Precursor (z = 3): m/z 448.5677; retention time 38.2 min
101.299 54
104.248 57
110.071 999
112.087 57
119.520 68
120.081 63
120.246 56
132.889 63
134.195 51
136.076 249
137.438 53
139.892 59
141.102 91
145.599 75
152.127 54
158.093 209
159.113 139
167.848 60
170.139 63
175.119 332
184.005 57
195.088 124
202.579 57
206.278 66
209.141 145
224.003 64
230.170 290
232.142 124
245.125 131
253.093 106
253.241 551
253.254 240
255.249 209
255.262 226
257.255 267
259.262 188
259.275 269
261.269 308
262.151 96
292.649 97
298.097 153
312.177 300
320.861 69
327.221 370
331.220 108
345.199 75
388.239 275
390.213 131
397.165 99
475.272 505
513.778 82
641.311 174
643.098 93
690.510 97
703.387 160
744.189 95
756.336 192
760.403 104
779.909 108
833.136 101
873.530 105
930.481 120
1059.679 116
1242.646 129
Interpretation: [TMT6plex]-TGSIN[Deamidated]GHGQSR, probability 0.99
PTMs: a TMT 6/10/11-plex tag on the N-terminus and deamidation on N5
Formula: C51[13C]4H91N18[15N]O20
Precursor mass error: +1.5 ppm
Bond coverage: 9 of 10
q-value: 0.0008
Protein match: Niemann-Pick C1 protein (MGAL_10B056956, A0A8B6FCZ5)
Position in protein: 324-334
Species: Mytilus galloprovincialis
Neutral mass: 1342.681 Da
Ion assignments:
175.119	y1
262.151	y2
390.213	y3
292.649	y5++
641.311	y6
756.336	y7
331.220	b1
388.239	b2
475.272	b3
703.387	b5
760.403	b6
158.093	y1-NH3
245.125	y2-NH3
110.071	H immonium
112.087	R-NH3 immonium
230.170	tag ion

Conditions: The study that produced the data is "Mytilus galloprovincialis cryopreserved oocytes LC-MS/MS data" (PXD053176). The sample is from Mytilus galloprovincialis. Experimental condition: material: oocytes; multiplexed conditions: seawater control, DMSO 1.5 M, ethylene glycol 1.5 M, each cryoprotectant with flash freezing or monitored slow freezing; fraction: 2. The digest was prepared with trypsin. Measured on LTQ Orbitrap Elite.